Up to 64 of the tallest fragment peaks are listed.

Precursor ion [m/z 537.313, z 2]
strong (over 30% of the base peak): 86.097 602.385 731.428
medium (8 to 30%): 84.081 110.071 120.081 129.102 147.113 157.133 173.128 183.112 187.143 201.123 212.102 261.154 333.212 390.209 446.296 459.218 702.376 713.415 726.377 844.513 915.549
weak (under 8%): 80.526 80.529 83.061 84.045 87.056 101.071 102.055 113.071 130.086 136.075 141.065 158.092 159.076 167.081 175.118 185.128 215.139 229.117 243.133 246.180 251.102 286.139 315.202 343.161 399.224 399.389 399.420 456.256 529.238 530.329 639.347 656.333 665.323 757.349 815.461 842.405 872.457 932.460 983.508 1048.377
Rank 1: ASAIEGVLSVK, probability 99%
Mods: none | Formula: C47H84N12O16 | Backbone bonds with an ion: 8 of 10 | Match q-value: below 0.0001 | Protein match: Fragile X related 1, frx1 (G4VBN1) | Protein's organism: Schistosoma mansoni | Measured neutral mass: 1072.611 Da
Peak assignments:
- y(1), 147.113
- y(2), 246.180
- y(3), 333.212
- y(4), 446.296
- y(6), 602.385
- y(7), 731.428
- y(8), 844.513
- y(9), 915.549
- b(2), 159.076
- y(1)-H2O, 129.102
- y(1)-NH3, 130.086
- y(3)-H2O, 315.202
- y(7)-H2O, 713.415
- b(2)-H2O, 141.065
- b(3)-H2O, 212.102
- internal-AI-CO, 157.133
- internal-LS-CO, 173.128
- internal-LS-H2O, 183.112
- internal-AI, 185.128
- internal-LS, 201.123
- internal-IE-CO, 215.139
- internal-IE, 243.133
- internal-EGV, 286.139
- internal-IEGV, 399.224
- imm E-H2O, 84.045
- imm K-NH3, 84.081
- imm L/I, 86.097
- imm E, 102.055
Probably co-isolated: DYIHVVDLAEAHTK (3+), giving y(4) 456.256, b(4) 529.238, y(6) 656.333, b(7) 842.405, y(9) 983.508

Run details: In terms of species, the sample is from Schistosoma mansoni. Sample details: material: esophageal fragment of adult worm; time: adult, 45 days after mouse infection. The proteins underwent trypsin digestion. Instrument: Q Exactive HF.